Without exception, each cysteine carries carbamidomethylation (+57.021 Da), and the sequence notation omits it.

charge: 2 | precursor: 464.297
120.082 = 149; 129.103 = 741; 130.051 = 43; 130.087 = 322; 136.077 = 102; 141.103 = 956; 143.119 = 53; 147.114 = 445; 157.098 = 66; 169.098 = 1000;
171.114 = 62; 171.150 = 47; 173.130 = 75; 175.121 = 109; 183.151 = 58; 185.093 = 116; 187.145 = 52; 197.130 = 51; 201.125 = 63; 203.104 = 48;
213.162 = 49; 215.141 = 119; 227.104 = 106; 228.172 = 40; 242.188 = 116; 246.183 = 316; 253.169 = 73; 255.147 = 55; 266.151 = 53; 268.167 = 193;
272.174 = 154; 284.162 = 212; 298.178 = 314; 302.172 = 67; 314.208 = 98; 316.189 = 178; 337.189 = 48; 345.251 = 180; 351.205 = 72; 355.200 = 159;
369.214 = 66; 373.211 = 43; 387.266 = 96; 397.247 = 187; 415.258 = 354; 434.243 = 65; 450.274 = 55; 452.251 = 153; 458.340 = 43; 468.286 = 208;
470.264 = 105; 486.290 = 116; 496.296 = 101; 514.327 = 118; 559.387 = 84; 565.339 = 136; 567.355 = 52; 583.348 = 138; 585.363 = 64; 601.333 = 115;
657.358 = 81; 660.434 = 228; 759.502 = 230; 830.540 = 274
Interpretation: PAVTTLVVK, 99%
Mods: none; Calculated monoisotopic mass: 926.5801 Da; Backbone bonds with an ion: 8 of 8; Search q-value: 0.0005; From protein: Host cell factor 1 (HCFC1, P51610); Protein's organism: Homo sapiens; Order not shown by the fragments: none
Matched peaks: 129.103 (y1-18), 130.087 (y1-17), 141.103 (a2), 143.119 (int AV-28), 147.114 (y1), 169.098 (b2), 171.114 (int AV), 173.130 (int VT-28), 185.093 (int TT-18), 187.145 (int TL-28), 197.130 (int TL-18), 201.125 (int VT), 203.104 (int TT), 213.162 (int LV), 215.141 (int TL), 228.172 (y2-18), 246.183 (y2), 268.167 (b3), 284.162 (int VTT-18), 298.178 (int TTL-18), 302.172 (int VTT), 314.208 (int TLV), 316.189 (int TTL), 345.251 (y3), 351.205 (b4-18), 369.214 (b4), 373.211 (int AVTT), 415.258 (int VTTL), 452.251 (b5-18), 458.340 (y4), 470.264 (b5), 559.387 (y5), 565.339 (b6-18), 583.348 (b6), 660.434 (y6), 759.502 (y7), 830.540 (y8)

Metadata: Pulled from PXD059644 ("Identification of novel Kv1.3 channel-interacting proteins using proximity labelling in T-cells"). Source organism: Homo sapiens. Recorded for this sample: strain: Jurkat clone E6-1; material: cells; medium: RPMI-1640 with 10% FBS. The sample was digested using trypsin. The experiment used Q Exactive as its mass spectrometer. The software merged each recognised isotope cluster into one peak at charge 1.